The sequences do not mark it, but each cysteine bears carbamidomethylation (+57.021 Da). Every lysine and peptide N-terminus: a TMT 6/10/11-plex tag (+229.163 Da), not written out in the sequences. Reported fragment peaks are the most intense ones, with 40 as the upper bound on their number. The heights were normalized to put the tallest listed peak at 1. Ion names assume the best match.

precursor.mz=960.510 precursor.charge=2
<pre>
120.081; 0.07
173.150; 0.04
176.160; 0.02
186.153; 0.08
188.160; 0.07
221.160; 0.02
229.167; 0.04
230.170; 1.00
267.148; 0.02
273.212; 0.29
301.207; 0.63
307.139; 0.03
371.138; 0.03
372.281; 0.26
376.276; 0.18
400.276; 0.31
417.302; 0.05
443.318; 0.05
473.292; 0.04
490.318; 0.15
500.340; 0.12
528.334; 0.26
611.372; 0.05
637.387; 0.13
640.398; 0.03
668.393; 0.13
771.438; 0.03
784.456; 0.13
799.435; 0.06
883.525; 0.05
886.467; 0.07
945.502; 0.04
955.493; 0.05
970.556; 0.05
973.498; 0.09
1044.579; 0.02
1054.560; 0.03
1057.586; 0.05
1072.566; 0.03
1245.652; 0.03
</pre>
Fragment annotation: 120.081 = immonium F; 230.170 = whole tag; 273.212 = a(1); 301.207 = b(1); 372.281 = a(2); 376.276 = y(1); 400.276 = b(2); 473.292 = y(2)-NH3; 490.318 = y(2); 500.340 = a(3); 528.334 = b(3); 611.372 = b(4)-CH4SO; 637.387 = y(3); 668.393 = b(5)-CH4SO; 784.456 = y(4); 799.435 = b(6)-CH4SO; 883.525 = y(5); 886.467 = b(7)-CH4SO; 970.556 = y(6); 973.498 = b(8)-CH4SO; 1057.586 = y(7); 1072.566 = b(9)-CH4SO; 1245.652 = y(9)
Sequence: AVQM(ox)GMSSVFFNK (confidence 90%); or AVQMGM(ox)SSVFFNK (confidence 5%)
Positional isomers that this scan does not fully resolve.
Mods: oxidation on M4
Formula: C80[13C]8H140N18[15N]2O23S2
Calculated monoisotopic mass: 1919.0051 Da
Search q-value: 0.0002
Protein: Cytosolic 10-formyltetrahydrofolate dehydrogenase (ALDH1L1, O75891)
Location: 691-703
Species: Homo sapiens
Neutral mass: 1919.005 Da

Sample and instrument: Material from Homo sapiens was analysed. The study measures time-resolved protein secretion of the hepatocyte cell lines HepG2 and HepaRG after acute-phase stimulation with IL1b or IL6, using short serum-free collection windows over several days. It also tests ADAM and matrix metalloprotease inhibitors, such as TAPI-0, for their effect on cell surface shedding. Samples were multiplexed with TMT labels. The digest was prepared with trypsin. The measurements were made on Q Exactive.